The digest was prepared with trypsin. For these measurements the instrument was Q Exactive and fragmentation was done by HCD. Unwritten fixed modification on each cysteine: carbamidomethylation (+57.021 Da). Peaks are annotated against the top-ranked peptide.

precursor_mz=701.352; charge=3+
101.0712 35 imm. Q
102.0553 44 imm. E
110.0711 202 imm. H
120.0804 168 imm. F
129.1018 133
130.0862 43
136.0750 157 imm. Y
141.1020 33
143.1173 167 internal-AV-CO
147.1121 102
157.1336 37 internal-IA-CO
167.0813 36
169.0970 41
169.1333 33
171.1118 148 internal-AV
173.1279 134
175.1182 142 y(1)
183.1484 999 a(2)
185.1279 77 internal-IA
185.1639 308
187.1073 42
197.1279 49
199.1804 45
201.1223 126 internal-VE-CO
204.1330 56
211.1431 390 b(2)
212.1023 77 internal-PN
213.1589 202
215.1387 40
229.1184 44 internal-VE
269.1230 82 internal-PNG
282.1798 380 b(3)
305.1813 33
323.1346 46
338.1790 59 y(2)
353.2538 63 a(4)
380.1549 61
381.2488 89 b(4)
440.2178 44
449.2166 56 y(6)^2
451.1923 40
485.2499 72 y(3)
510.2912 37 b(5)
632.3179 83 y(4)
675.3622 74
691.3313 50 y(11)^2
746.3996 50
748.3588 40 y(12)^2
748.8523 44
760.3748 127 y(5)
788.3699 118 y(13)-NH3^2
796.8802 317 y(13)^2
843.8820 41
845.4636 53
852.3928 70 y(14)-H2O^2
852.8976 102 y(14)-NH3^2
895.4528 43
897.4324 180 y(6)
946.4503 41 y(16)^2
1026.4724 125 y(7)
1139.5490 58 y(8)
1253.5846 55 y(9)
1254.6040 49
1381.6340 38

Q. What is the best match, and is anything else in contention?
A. PIAVEPNGANLEHQFFYR, 0.99